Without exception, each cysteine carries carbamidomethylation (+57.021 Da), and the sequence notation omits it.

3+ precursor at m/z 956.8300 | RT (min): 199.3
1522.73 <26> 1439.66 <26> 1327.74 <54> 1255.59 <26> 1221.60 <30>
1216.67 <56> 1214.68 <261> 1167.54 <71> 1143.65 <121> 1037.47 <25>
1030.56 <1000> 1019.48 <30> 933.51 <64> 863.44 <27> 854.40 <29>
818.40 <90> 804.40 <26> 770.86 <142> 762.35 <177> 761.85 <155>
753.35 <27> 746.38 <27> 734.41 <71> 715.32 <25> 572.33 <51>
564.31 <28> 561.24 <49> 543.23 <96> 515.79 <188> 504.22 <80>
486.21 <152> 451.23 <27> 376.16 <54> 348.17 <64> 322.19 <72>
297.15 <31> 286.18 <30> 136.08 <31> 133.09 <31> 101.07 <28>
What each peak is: 101.07 (Imm-Q); 286.18 (internal-TIA); 297.15 (internal-PAQ); 322.19 (y2); 348.17 (a5); 376.16 (b5); 451.23 (y3); 486.21 (b7-H2O); 504.22 (b7); 515.79 (y9 2+); 543.23 (b8-H2O); 561.24 (b8); 564.31 (y4); 572.33 (y10 2+); 715.32 (b10); 734.41 (y6); 933.51 (y8); 1030.56 (y9); 1143.65 (y10); 1167.54 (b15); 1214.68 (y11); 1439.66 (b18)
Shortlist:
- GGGGFGAGPGPGGLQSGQTIALPAQGLIEFR with an M+1 precursor	0.90
Modifications: none | Elemental formula: C127H199N37O39 | Cleavages seen: 14 of 30 | From protein: Transcriptional regulator protein Pur-beta (PURB, Q96QR8) | Protein positions: 153-183 | Species: Homo sapiens | Observed mass: 2867.468 Da (M+1 peak) | Order not fixed by the main ion series: G1-F5, G6-A7, P9-G10, P11-Q15, S16-Q18, T19-I20, A24-Q25, G26-L27, F30-R31

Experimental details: The sample was prepared from Homo sapiens. Enzyme: trypsin. The method of fragmentation was HCD.